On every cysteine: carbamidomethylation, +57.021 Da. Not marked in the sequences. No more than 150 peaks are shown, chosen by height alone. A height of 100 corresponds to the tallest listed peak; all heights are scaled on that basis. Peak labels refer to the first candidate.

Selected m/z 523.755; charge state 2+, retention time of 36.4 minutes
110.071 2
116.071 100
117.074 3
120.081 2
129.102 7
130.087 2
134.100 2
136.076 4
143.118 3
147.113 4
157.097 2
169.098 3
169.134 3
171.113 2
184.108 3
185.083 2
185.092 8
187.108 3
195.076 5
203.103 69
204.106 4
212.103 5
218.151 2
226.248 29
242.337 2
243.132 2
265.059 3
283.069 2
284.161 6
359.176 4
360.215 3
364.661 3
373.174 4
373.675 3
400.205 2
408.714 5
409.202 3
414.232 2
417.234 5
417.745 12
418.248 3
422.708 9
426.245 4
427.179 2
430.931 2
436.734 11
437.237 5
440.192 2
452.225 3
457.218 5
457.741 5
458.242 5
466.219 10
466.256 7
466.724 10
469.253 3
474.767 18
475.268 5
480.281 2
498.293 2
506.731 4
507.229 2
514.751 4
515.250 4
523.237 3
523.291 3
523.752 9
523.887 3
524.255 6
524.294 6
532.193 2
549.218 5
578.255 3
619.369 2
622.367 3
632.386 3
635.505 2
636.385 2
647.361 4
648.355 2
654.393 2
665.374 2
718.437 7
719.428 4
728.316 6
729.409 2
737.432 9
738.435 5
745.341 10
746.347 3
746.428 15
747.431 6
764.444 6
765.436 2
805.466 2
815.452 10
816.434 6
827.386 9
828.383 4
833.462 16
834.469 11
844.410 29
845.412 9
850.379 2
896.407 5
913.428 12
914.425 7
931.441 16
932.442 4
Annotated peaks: [(116.071, "y1"), (203.103, "y2"), (844.410, "b7"), (474.767, "p-H3PO4²⁺"), (931.441, "b8"), (833.462, "b8-H3PO4"), (746.428, "b7-H3PO4"), (913.428, "b8-H2O"), (417.745, "y8-H3PO4²⁺"), (834.469, "b8-H3PO4 13C"), (745.341, "b6"), (466.219, "b8²⁺"), (466.724, "b8²⁺ 13C"), (845.412, "b7 13C"), (523.752, "p²⁺"), (422.708, "b7²⁺"), (827.386, "b7-NH3"), (737.432, "y7-H3PO4"), (185.092, "y2-H2O"), (914.425, "b8-H2O 13C"), (747.431, "b7-H3PO4 13C"), (284.161, "y3-H2O"), (728.316, "b6-NH3"), (524.255, "p²⁺ 13C"), (212.103, "b2"), (195.076, "b2-NH3"), (738.435, "y7-H3PO4 13C"), (457.218, "b8-H2O²⁺"), (475.268, "p-H3PO4²⁺ 13C"), (417.234, "b8-H3PO4²⁺"), (549.218, "b4"), (828.383, "b7-NH3 13C"), (515.250, "p-H2O²⁺ 13C"), (932.442, "b8 13C"), (204.106, "y2 13C"), (647.361, "b6-H3PO4"), (373.174, "b6²⁺"), (514.751, "p-H2O²⁺"), (373.675, "b6²⁺ 13C"), (117.074, "y1 13C"), (746.347, "b6 13C"), (187.108, "internal-VS"), (184.108, "a2"), (364.661, "b6-NH3²⁺"), (409.202, "y7-H2O²⁺"), (418.248, "y8-H3PO4²⁺ 13C"), (169.098, "internal-VS-H2O"), (480.281, "y5-H2O"), (636.385, "y6-H2O"), (654.393, "y6"), (532.193, "b4-NH3"), (498.293, "y5")]
Leading candidate: NPT(+79.97)RPVVSP (confident)
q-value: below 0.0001
Precursor neutral mass: 1045.495 Da
Residues whose order the peaks leave open: N1-P2, P5-V6

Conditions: Organism(s): Arabidopsis thaliana. The study tracks how the Arabidopsis phosphoproteome responds to abscisic acid over time in shoots and roots. Two-week-old wild-type Col-0 seedlings were treated with 50 µM ABA for 0, 15, 30 and 90 min, with three independent biological replicates per condition. The sample: strain: Col-0; genotype: wild type; material: shoot; treatment: abscisic acid (ABA); dose: 50 µM; time: 90 min; extract: phosphopeptide enrichment (HAMMOC). Protease for the digest: trypsin. The instrument was Q Exactive, and the fragmentation method was HCD.